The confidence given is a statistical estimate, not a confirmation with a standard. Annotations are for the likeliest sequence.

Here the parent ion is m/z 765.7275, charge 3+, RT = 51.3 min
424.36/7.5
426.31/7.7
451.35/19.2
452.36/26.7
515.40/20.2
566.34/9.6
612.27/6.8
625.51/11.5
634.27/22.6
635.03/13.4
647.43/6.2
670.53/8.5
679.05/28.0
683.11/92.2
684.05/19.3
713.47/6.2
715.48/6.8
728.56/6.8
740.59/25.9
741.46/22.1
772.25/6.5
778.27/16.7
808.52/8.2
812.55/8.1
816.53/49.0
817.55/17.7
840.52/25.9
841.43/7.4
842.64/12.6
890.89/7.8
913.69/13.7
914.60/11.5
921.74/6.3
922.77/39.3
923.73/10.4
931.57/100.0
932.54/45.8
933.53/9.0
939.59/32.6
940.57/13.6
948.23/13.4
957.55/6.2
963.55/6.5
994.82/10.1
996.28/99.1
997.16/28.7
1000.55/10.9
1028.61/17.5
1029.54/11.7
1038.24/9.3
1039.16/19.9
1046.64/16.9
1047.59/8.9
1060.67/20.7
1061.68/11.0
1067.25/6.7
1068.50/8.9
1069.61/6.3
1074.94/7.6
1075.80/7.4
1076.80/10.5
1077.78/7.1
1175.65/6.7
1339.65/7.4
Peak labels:
515.40,y(4)
715.48,y(6) +AE
816.53,y(7) +T
931.57,y(8) +D
1046.64,y(9) +N(deam)
679.05,y(12)++ +PGR
728.56,y(13)++ +V
778.27,y(14)++ +V
842.64,y(15)++ +E
922.77,y(16)++ +C(cam)
452.36,b(1) +(itraq8)-F
612.27,b(2) +C(cam)
840.52,b(4) +EV
939.59,b(5) +V
625.51,b(8)++ +PGR
683.11,b(9)++ +N(deam)
740.59,b(10)++ +D
890.89,b(13)++ +TAE
948.23,b(14)++ +N
1028.61,y(9)-H2O
1339.65,y(12)-NH3
424.36,a(1)
713.47,a(3)
812.55,a(4)
817.55,y(7) isotope
841.43,b(4) isotope
932.54,y(8) isotope
940.57,b(5) isotope
1029.54,y(9)-H2O isotope
1047.59,y(9) isotope
Candidates:
1. (itraq8)-FC(cam)EVVPGRN(deam)DTAENLLR (very high, 99%)
Formula: C91[13C]7H159N28[15N]O32S
Theoretical neutral mass: 2294.1632 Da
Explained intensity: 59%
Bond coverage: 11 of 16
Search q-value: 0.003
From protein: Inositol-3-phosphate synthase 1 (Isyna1, Q6AYK3)
Location: 234-250
Stretches of unproven order: P6-R8, A12-E13, L15-R17

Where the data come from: The biological source of the sample is Rattus rattus. Conditions of this sample: material: INS-1E insulinoma cells; strain: INS-1E. Enzymatic digestion was performed using trypsin. The spectra come from LTQ Orbitrap Velos, and fragmentation was by CID. The fragment scans are low resolution (about ±0.5 m/z).